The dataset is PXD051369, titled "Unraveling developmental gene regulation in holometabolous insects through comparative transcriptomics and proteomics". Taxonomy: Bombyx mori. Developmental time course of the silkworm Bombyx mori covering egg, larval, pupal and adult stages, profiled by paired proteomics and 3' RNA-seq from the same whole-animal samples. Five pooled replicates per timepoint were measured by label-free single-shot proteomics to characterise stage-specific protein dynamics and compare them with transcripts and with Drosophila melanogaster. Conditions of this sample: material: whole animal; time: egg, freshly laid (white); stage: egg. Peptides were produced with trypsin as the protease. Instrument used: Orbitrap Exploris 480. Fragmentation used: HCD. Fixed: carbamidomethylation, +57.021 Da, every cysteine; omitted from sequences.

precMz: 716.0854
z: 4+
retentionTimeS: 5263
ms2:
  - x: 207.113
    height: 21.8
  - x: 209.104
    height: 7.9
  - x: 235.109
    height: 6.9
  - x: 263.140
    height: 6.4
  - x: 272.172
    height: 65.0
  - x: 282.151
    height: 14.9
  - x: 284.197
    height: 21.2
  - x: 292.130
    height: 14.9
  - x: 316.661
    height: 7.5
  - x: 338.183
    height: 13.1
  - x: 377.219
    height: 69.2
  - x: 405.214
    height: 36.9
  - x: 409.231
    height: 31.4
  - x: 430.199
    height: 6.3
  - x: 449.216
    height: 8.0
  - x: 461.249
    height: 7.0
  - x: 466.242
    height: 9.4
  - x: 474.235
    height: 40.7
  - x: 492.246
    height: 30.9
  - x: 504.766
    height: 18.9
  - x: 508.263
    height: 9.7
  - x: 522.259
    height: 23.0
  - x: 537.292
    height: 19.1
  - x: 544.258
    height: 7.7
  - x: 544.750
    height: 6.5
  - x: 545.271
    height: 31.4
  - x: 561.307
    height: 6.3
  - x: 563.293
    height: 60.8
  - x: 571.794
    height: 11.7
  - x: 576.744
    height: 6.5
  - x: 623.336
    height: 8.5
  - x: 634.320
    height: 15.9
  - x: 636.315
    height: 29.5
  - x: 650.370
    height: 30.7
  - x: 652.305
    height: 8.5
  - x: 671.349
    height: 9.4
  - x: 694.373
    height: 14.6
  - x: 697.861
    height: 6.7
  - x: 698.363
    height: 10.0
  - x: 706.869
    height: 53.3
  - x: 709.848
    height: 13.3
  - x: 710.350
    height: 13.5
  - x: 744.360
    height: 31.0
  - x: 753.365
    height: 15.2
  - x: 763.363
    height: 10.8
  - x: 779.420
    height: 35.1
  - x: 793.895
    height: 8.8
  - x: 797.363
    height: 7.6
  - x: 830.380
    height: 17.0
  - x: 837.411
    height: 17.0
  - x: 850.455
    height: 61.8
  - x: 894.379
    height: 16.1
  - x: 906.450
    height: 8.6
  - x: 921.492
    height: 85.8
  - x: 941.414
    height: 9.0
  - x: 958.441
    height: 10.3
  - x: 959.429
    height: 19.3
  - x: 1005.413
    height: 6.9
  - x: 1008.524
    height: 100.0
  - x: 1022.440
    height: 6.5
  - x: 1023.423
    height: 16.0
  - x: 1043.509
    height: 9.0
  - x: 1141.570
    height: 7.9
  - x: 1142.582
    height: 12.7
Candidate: AIVMAHAPDHVEFSVSFQ[Ammonia-loss]DM[Oxidation]SPQYR (moderate)
Measured neutral mass: 2860.312 Da
Peaks accounted for:
282.151	y4^2
284.197	b3
316.661	y5-H2O^2
338.183	y2
449.216	y3-NH3
466.242	y3
522.259	b10^2
563.293	y4
571.794	b11^2
576.744	y9-H2O^2
623.336	b6
636.315	b12^2
694.373	b7
709.848	b13^2
710.350	b13^2 iso1
744.360	b14-H2O^2
753.365	b14^2
793.895	b15-H2O^2
797.363	y6
837.411	b16-H2O^2
894.379	y7-H2O
906.450	b9
959.429	y8-CH4SO
1005.413	y8-H2O
1023.423	y8
1043.509	b10
1142.582	b11